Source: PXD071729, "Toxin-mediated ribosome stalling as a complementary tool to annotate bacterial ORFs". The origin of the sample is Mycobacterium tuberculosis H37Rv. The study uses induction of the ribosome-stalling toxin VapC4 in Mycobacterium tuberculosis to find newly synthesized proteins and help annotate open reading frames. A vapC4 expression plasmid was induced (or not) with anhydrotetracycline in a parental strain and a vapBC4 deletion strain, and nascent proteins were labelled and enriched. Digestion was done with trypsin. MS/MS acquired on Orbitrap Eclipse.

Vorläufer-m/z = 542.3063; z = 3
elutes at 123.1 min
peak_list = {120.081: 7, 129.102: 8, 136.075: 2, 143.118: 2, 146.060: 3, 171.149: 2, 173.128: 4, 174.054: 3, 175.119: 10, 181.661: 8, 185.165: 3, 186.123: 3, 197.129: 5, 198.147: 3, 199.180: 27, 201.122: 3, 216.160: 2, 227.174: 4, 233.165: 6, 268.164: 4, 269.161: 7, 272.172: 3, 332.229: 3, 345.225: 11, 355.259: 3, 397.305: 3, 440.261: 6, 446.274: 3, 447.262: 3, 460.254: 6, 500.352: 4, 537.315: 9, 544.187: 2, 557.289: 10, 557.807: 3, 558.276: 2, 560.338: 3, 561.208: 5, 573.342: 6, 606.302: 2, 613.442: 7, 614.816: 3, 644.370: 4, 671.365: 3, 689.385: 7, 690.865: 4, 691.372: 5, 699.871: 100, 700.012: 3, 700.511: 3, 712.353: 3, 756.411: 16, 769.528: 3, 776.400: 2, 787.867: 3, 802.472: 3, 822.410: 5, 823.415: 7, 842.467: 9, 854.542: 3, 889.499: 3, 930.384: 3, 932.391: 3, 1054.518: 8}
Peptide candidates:
#1 LIGLDRDPTALDVAR (prob. 99%)
Modifications: none
Chemical formula: C70H121N21O23
Monoisotopic mass: 1623.8944 Da
Explained intensity: 51%
Bonds covered: 10 of 14
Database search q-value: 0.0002
Species: Mycobacterium tuberculosis
Neutral mass: 1623.897 Da
Order taken from the database: D5-D7, P8-T9, V13-A14
Ion assignments:
m/z 175.119: y1
m/z 345.225: y3
m/z 460.254: y4
m/z 573.342: y5
m/z 644.370: y6
m/z 842.467: y8
m/z 614.816: y11++
m/z 671.365: y12++
m/z 699.871: y13++
m/z 756.411: y14++
m/z 227.174: b2
m/z 606.302: y11-NH3++
m/z 690.865: y13-H2O++
m/z 199.180: a2
m/z 691.372: y13-H2O++ isotope